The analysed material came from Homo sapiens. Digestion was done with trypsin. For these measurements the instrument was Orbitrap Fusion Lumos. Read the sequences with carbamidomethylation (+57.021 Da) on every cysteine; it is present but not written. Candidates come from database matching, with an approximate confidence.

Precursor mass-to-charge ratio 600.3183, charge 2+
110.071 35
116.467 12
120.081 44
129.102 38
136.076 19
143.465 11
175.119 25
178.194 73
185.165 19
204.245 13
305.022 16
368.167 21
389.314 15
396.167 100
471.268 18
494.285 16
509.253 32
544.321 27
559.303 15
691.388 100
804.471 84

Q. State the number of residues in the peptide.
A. Peptide length = 9 residues.

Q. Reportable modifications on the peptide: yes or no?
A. Yes. Mods: cyclisation to pyroglutamate on the N-terminus.

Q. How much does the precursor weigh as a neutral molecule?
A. Neutral mass: 1198.622 Da; formula: (m/z − 1.00728) × 2.

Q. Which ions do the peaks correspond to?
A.
175.119  y1
544.321  y4
691.388  y5
804.471  y6
471.268  y7 2+
396.167  b3
509.253  b4
110.071  immonium H
120.081  immonium F

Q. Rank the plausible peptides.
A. [-17.0265]-QFHLFQLQR
Match probability: 0.99

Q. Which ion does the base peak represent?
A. m/z 691.388 = y5; the last 5 residues (FQLQR), charge 1+.

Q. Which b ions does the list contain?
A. b3 and b4.

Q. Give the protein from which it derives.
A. Cullin-9 (CUL9, Q8IWT3), residues 1646 to 1654.

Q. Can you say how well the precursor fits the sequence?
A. The calculated m/z is 600.3196, so the error is -2.2 ppm.